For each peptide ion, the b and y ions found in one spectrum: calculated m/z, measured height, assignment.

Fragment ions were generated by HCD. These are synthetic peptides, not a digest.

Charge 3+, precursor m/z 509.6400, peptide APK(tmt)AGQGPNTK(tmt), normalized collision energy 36
pk 169.097 0.080 = b2
pk 263.681 0.500 = b3++
pk 299.200 0.050 = b4++
pk 327.710 0.070 = b5++
pk 344.713 0.440 = y4++
pk 373.224 0.160 = y5++
pk 376.276 0.720 = y1
pk 391.740 0.080 = b6++
pk 420.250 0.110 = b7++
pk 477.323 0.890 = y2
pk 526.355 0.370 = b3
pk 591.366 0.640 = y3
pk 597.392 0.200 = b4
pk 654.414 0.290 = b5
pk 679.911 0.120 = y9++
pk 688.419 0.720 = y4
pk 745.441 1.000 = y5
pk 782.472 0.390 = b6
pk 839.494 0.310 = b7
pk 873.499 0.040 = y6
pk 930.521 0.060 = y7

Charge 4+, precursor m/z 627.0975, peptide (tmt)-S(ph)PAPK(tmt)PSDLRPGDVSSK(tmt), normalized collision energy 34
pk 376.276 0.030 = y1
pk 397.169 0.250 = b1
pk 459.758 0.030 = y7++
pk 463.308 0.030 = y2
pk 510.288 0.060 = b5++
pk 529.960 0.030 = b10+++
pk 537.809 0.010 = y8++
pk 550.340 0.050 = y3
pk 565.258 0.070 = b3
pk 594.351 1.000 = y9++
pk 619.661 0.090 = b13+++
pk 647.711 0.280 = y14+++
pk 649.408 0.130 = y4
pk 659.844 0.260 = b8++
pk 671.390 0.020 = y15+++
pk 703.740 0.360 = y16+++
pk 743.907 0.080 = y12++
pk 764.435 0.010 = y5
pk 918.509 0.040 = y7
pk 922.536 0.030 = y13++

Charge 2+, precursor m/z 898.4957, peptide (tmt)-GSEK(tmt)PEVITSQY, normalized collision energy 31
pk 287.192 0.020 = b1
pk 310.140 0.090 = y2
pk 374.224 0.020 = b2
pk 397.172 0.030 = y3
pk 498.219 0.030 = y4
pk 503.266 0.140 = b3
pk 543.813 0.780 = b6++
pk 593.348 1.000 = b7++
pk 611.304 0.030 = y5
pk 649.890 1.000 = b8++
pk 700.414 0.650 = b9++
pk 743.930 0.420 = b10++
pk 807.959 0.420 = b11++
pk 860.524 0.320 = b4
pk 936.467 0.040 = y8
pk 1086.620 0.210 = b6
pk 1185.688 0.280 = b7
pk 1293.725 0.060 = y9
pk 1298.772 0.190 = b8
pk 1399.820 0.070 = b9
pk 1486.852 0.050 = b10

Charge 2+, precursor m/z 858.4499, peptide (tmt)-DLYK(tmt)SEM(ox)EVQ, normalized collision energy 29
pk 147.076 0.284 = y1
pk 246.145 0.149 = y2
pk 345.197 0.552 = b1
pk 458.281 0.209 = b2
pk 522.223 0.015 = y4
pk 533.321 0.134 = b5++
pk 597.842 0.642 = b6++
pk 621.345 0.134 = b3
pk 671.360 0.179 = b7++
pk 735.881 1.000 = b8++
pk 785.415 0.880 = b9++
pk 978.602 0.045 = b4
pk 1065.635 0.015 = b5
pk 1095.555 0.030 = y7
pk 1258.619 0.030 = y8
pk 1371.703 0.030 = y9

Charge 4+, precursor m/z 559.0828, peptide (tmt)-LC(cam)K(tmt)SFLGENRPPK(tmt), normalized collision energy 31
pk 285.694 0.220 = y3++
pk 343.254 0.070 = b1
pk 363.745 0.020 = y4++
pk 376.276 0.170 = y1
pk 420.766 1.000 = y5++
pk 430.775 0.060 = b3++
pk 473.328 0.160 = y2
pk 474.291 0.050 = b4++
pk 503.285 0.020 = b2
pk 513.798 0.070 = y7++
pk 547.825 0.180 = b5++
pk 555.317 0.820 = b10+++
pk 570.381 0.380 = y3
pk 577.682 0.030 = y11+++
pk 587.668 0.010 = b11+++
pk 604.367 0.160 = b6++
pk 631.026 0.150 = y12+++
pk 632.878 0.100 = b7++
pk 643.875 0.040 = y9++
pk 687.391 0.110 = y10++
pk 697.399 0.720 = b8++
pk 754.421 0.060 = b9++
pk 832.471 0.020 = b10++

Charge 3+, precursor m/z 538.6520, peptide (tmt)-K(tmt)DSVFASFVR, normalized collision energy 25
pk 175.119 0.300 = y1
pk 294.218 0.060 = b1++
pk 351.731 1.000 = b2++
pk 363.700 0.020 = y6++
pk 395.247 0.100 = b3++
pk 444.781 0.180 = b4++
pk 518.316 0.150 = b5++
pk 553.834 0.090 = b6++
pk 579.325 0.080 = y5
pk 597.350 0.210 = b7++
pk 670.884 0.320 = b8++
pk 720.419 0.380 = b9++
pk 726.393 0.140 = y6
pk 825.462 0.040 = y7
pk 912.494 0.410 = y8

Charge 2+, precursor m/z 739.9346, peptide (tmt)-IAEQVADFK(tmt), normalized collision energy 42
pk 343.254 1.000 = b1
pk 376.276 0.470 = y1
pk 414.291 0.510 = b2
pk 523.344 0.850 = y2
pk 543.334 0.530 = b3
pk 638.371 0.140 = y3
pk 671.393 0.480 = b4
pk 709.408 0.190 = y4
pk 770.461 0.150 = b5
pk 808.477 0.080 = y5
pk 841.498 0.060 = b6
pk 936.535 0.030 = y6
pk 956.525 0.150 = b7
pk 1065.578 0.020 = y7
pk 1103.593 0.010 = b8
pk 1136.615 0.040 = y8

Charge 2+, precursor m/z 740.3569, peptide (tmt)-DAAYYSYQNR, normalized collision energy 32
pk 175.119 0.910 = y1
pk 289.162 0.080 = y2
pk 345.197 0.840 = b1
pk 416.234 0.410 = b2
pk 417.220 0.140 = y3
pk 487.271 0.690 = b3
pk 580.284 0.110 = y4
pk 650.335 0.750 = b4
pk 667.316 0.290 = y5
pk 813.398 0.590 = b5
pk 830.379 0.310 = y6
pk 900.430 0.720 = b6
pk 993.442 0.400 = y7
pk 1063.493 0.240 = b7
pk 1064.480 0.540 = y8
pk 1135.517 1.000 = y9
pk 1191.552 0.790 = b8
pk 1305.595 0.320 = b9

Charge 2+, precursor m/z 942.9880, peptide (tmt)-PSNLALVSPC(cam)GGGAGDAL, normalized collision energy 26
pk 203.139 0.020 = y2
pk 375.187 0.010 = y4
pk 414.255 0.010 = b2
pk 446.225 0.020 = y5
pk 503.246 0.030 = y6
pk 528.298 0.020 = b3
pk 560.267 0.030 = y7
pk 617.289 0.050 = y8
pk 641.382 0.060 = b4
pk 712.419 0.200 = b5
pk 777.320 0.030 = y9
pk 825.503 0.300 = b6
pk 874.372 0.370 = y10
pk 924.572 1.000 = b7
pk 961.404 0.480 = y11
pk 1011.604 0.610 = b8
pk 1060.473 0.030 = y12
pk 1173.557 0.020 = y13
pk 1268.687 0.060 = b10
pk 1325.708 0.030 = b11
pk 1382.730 0.030 = b12
pk 1439.751 0.020 = b13
pk 1510.789 0.030 = b14